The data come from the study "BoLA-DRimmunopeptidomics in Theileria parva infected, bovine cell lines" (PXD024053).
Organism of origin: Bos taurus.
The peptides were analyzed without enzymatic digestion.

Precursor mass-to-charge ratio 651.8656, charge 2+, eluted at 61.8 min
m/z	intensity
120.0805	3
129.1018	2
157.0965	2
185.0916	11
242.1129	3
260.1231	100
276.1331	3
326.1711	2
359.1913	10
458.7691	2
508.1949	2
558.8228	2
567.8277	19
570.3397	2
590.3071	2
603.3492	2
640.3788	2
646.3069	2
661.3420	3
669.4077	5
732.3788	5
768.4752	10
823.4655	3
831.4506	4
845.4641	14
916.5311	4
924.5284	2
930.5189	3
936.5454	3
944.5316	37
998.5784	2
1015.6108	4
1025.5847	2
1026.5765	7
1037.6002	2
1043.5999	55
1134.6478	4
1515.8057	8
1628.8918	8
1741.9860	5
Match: FQKWAALVVPSG
Confidence: secure
Modifications: none; Molecular formula: C63H95N15O15; Theoretical neutral mass: 1301.7132 Da; Intensity explained: 74%; Cleavages seen: 7 of 11; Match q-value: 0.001; Observed mass: 1301.717 Da; Residues the ladder does not order: F1-Q2, K3-W4, P10-G12
Annotation: {"y3": 260.1231, "b9": 1043.5999, "b8": 944.5316, "b7": 845.4641, "internal PS": 185.0916, "y4": 359.1913, "b9-NH3": 1026.5765, "b6": 732.3788, "a8": 916.5311, "a9": 1015.6108, "y3-H2O": 242.1129, "b2": 276.1331, "b5": 661.3420, "imm F": 120.0805, "b9-H2O": 1025.5847, "b4": 590.3071, "internal PS-CO": 157.0965}
Probably co-isolated: DPILYRPVAVALDTKGPE, 3+, precursor 652.03. Ions: b3 326.1711, y14 1515.8057, y15 1628.8918, y16 1741.9860